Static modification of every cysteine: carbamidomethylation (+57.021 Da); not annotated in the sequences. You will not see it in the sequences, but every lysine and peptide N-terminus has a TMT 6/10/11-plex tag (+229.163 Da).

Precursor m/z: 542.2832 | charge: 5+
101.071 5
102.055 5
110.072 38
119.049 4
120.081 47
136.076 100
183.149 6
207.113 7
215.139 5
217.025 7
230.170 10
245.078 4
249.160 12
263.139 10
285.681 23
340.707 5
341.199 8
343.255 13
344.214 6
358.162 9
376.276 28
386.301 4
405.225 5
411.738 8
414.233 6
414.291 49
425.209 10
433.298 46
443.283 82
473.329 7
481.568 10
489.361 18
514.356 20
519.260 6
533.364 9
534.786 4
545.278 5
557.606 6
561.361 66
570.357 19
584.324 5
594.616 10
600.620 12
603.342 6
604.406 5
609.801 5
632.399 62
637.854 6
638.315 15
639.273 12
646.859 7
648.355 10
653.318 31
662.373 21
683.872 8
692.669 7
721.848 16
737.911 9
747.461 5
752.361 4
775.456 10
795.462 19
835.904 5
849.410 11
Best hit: LAFAYLEDLHSEFDEQHGK (very high, 99%)
PTMs: only the fixed ones
Calculated monoisotopic mass: 2706.3695 Da
Precursor error: +3.7 ppm
Share of listed intensity explained: 67%
Cleavages seen: 16 of 18
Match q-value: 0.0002
Peak labels:
immonium Q 101.071
immonium E 102.055
immonium H 110.072
immonium F 120.081
immonium Y 136.076
cleaved tag 230.170
internal ED 245.078
y3++ 285.681
y4-NH3++ 341.199
b1 343.255
internal LED 358.162
y1 376.276
a2 386.301
y5-H2O++ 405.225
y5++ 414.233
b2 414.291
y2 433.298
y10+++ 481.568
y11+++ 519.260
a3 533.364
y7++ 545.278
y12+++ 557.606
b3 561.361
y3 570.357
y13+++ 600.620
a4 604.406
y8++ 609.801
b4 632.399
y14+++ 638.315
y9++ 653.318
y15+++ 692.669
y10++ 721.848
b5 795.462
y12++ 835.904

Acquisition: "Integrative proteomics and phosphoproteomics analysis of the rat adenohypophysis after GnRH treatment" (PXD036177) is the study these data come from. The biological material was derived from Rattus norvegicus. Conditions of this sample: material: adenohypophysis; multiplexed conditions: negative control and GnRH (gonadorelin) treated. The protease used was trypsin. Instrument and fragmentation method: Q Exactive HF, HCD.